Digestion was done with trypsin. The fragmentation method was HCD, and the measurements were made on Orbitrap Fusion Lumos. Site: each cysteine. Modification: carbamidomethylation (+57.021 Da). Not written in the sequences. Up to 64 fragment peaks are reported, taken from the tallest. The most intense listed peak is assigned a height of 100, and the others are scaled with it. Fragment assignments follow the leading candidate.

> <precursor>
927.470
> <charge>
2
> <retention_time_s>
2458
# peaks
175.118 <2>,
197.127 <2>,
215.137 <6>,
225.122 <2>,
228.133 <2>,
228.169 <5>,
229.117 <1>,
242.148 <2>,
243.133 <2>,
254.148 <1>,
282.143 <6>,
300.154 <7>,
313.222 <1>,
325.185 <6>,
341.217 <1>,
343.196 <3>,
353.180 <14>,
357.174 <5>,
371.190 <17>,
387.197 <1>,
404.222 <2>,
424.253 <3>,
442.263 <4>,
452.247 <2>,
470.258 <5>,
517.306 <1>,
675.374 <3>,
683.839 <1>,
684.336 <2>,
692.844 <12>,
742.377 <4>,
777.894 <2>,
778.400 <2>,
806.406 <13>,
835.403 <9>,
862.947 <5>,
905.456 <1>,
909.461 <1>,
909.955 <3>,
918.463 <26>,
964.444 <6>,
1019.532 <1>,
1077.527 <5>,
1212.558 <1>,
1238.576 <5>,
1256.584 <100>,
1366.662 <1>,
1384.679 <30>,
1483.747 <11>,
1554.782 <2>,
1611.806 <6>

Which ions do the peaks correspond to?
175.118 (y1 +R); 404.222 (y3 +TQ); 517.306 (y4 +L); 675.374 (y6 +SA); 835.403 (y7 +C); 964.444 (y8 +E); 1077.527 (y9 +L); 1554.782 (y13); 777.894 (y13 2+); 1611.806 (y14 +G); 806.406 (y14 2+); 862.947 (y15 2+ +I); 243.133 (b2 +EI); 300.154 (b3 +G); 1019.532 (b9); 387.197 (y3-NH3); 225.122 (b2-H2O); 282.143 (b3-H2O); 215.137 (a2); 918.463 (precursor-H2O 2+); 325.185 (internal-LTQ-H2O); 343.196 (internal-LTQ); 778.400 (y13 2+ isotope)

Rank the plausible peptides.
EIGSVKYLECSALTQR (prob. 99%)